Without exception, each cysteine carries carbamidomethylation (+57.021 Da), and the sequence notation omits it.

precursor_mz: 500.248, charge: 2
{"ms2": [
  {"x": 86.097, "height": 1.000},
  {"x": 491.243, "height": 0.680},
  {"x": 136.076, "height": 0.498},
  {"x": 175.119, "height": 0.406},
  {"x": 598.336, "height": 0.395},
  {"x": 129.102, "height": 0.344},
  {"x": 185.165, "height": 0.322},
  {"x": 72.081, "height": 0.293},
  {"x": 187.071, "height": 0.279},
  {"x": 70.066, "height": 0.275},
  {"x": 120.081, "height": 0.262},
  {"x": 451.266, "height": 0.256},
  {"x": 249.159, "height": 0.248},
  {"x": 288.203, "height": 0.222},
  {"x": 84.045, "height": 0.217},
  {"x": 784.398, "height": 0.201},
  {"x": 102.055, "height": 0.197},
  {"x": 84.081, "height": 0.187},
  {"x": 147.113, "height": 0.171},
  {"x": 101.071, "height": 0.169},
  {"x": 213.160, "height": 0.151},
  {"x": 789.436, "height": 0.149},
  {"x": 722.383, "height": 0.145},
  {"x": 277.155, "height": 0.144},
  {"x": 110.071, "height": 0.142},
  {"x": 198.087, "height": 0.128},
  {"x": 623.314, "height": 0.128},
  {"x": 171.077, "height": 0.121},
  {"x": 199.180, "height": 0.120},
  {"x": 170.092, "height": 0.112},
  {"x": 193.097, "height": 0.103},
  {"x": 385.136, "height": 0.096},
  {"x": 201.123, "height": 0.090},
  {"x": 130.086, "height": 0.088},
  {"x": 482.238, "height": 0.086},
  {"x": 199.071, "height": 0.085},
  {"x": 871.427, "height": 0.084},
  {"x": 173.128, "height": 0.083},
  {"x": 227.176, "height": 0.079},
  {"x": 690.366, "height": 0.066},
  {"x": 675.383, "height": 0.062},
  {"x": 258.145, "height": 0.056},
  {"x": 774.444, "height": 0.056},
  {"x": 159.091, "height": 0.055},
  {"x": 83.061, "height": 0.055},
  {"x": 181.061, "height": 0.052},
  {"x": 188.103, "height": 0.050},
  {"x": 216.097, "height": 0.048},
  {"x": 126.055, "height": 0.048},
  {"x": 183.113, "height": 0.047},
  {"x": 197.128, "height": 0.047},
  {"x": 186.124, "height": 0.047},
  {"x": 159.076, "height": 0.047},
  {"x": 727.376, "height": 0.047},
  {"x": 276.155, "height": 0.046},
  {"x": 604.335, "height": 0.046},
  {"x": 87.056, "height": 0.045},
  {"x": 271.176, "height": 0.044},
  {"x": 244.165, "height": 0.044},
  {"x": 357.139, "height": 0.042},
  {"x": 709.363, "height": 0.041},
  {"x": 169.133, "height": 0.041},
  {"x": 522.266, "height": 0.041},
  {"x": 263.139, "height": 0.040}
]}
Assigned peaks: 175.12 -> y(1) +R | 288.20 -> y(2) +L | 451.27 -> y(3) +Y | 598.34 -> y(4) +F | 727.38 -> y(5) +E | 784.40 -> y(6) +G | 871.43 -> y(7) +S | 216.10 -> b(2) +QS | 271.18 -> y(2)-NH3 | 709.36 -> y(5)-H2O | 198.09 -> b(2)-H2O | 199.07 -> b(2)-NH3 | 385.14 -> b(4)-NH3 | 101.07 -> a(1) | 188.10 -> a(2) | 491.24 -> precursor-H2O^2+ | 159.08 -> internal-GE-CO | 187.07 -> internal-GE | 249.16 -> internal-YL-CO | 277.16 -> internal-YL | 84.05 -> Imm-E-H2O | 86.10 -> Imm-L/I | 102.06 -> Imm-E | 120.08 -> Imm-F | 136.08 -> Imm-Y
Potential peptides: {"QSGEFYLR": "very strong, 99%"}
Calculated mass: 998.4821 Da | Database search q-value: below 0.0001 | Species: Nasonia vitripennis | Order taken from the database: none

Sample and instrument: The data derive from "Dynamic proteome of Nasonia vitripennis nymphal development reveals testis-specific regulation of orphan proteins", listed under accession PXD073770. The sample derives from Nasonia vitripennis. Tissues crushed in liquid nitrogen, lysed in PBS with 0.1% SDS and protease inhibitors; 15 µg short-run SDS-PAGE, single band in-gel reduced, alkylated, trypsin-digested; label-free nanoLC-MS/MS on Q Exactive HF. Proteins were subjected to digestion with trypsin. The mass spectrometer was Q Exactive HF.